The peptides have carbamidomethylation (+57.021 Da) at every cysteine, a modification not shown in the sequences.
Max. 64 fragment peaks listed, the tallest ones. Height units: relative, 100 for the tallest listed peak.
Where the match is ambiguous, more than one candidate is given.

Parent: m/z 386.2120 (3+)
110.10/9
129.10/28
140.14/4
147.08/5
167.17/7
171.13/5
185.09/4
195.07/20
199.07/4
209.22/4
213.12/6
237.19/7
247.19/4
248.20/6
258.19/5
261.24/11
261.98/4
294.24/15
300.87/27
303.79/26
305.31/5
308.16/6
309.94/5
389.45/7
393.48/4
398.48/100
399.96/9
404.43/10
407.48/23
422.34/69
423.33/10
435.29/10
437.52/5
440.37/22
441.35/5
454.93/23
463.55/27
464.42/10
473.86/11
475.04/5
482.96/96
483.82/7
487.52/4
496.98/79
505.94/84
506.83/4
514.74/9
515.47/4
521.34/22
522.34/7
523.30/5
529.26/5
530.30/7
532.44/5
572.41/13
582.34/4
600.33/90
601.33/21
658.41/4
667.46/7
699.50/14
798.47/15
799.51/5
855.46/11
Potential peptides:
1. ETLHHVVGHK (0.99)
Mods: none; Theoretical neutral mass: 1155.6149 Da; Mass error: -0.6 ppm; Backbone bonds with an ion: 4 of 9; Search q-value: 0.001; Source protein: Sugar fermentation stimulation protein homolog (sfsA, P61662); Position in protein: 90-99; Taxon: Bdellovibrio bacteriovorus; Observed mass: 1155.614 Da; Residues whose order the peaks leave open: T2-L3, H4-V6, V7-H9
Marked peaks:
ion	m/z
H immonium	110.10
y1-H2O	129.10
y1	147.08
b2-H2O	213.12
b5-H2O^2	300.87
b7-H2O^2	399.96
y7^2	407.48
y4-H2O	422.34
y4-H2O M+1	423.33
y4	440.37
y4 M+1	441.35
b9-H2O^2	496.98
b9^2	505.94
y9^2	514.74
b5-H2O	600.33
b5-H2O M+1	601.33
b7-H2O	798.47
b7-H2O M+1	799.51
b8-H2O	855.46

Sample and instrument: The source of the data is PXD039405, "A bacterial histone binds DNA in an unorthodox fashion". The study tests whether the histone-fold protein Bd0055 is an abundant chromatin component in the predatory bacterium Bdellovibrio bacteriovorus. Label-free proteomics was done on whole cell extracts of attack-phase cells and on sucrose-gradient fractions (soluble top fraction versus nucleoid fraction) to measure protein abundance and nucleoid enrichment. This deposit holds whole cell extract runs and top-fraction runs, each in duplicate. Experimental condition: organism: Bdellovibrio bacteriovorus; material: cells; extract: sucrose gradient top fraction (soluble cytosolic proteins); method: LTQ Orbitrap Velos, CID, 120 min stepped gradient. Digestion of the proteins employed trypsin. Spectra were acquired by CID fragmentation. Expect fragment mass errors of up to 0.5 m/z.